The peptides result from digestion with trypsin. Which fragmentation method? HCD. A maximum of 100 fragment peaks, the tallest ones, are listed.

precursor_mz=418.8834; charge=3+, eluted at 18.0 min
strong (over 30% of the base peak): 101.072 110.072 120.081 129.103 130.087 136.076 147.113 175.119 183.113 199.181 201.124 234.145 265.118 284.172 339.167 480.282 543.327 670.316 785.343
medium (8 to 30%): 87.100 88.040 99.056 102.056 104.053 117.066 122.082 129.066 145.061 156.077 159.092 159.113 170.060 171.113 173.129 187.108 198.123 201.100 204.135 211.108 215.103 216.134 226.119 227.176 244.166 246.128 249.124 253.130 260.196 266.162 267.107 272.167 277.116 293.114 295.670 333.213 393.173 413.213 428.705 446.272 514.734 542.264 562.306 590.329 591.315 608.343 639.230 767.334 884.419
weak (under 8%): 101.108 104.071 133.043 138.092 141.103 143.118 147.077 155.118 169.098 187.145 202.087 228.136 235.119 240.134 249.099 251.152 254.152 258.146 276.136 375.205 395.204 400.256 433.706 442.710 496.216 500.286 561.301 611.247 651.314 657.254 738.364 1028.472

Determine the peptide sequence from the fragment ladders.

Precursor m/z = 418.8834, charge = 3+, neutral mass = 1253.628 Da.

Reading the y ions from the C-terminus, with water plus a proton (19.018) as the start:
y1 147.113: +128.095 = K
y2 284.172: +137.059 = H
y3 413.213: +129.041 = E
y4 542.264: +129.051 = E
y 670.316: +128.052 = possibly Q, or A + G (order not shown)
y 785.343: +115.027 = D
y 884.419: +99.076 = V
y 1028.472: +144.053 = possibly G + S (order not shown)
From the end of the y ladder to the whole peptide (MH+): 226.16 = possibly L/I + L/I

Result: [226.16 Da][144.053 Da]VD[128.052 Da]EEHK, incomplete where a mass is shown.

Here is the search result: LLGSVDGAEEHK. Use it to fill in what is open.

LL weighs 226.168, for the gap of 226.16.
GS weighs 144.053, for the gap of 144.053.
GA weighs 128.059, for the gap of 128.052.
Peptide mass: 1253.625 Da (calculated).

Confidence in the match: 0.99
Marked peaks: 88.040 D immonium, 101.108 K immonium, 102.056 E immonium, 110.072 H immonium, 129.103 y1-H2O, 130.087 y1-NH3, 147.113 y1, 199.181 a2, 227.176 b2, 240.134 int(LGS-H2O), 258.146 int(LGS), 266.162 y2-H2O, 284.172 y2, 393.173 y7^2, 395.204 y3-H2O, 413.213 y3, 433.706 y8-H2O^2, 442.710 y8^2, 514.734 y10^2, 542.264 y4, 670.316 y6, 767.334 y7-H2O, 785.343 y7, 884.419 y8, 1028.472 y10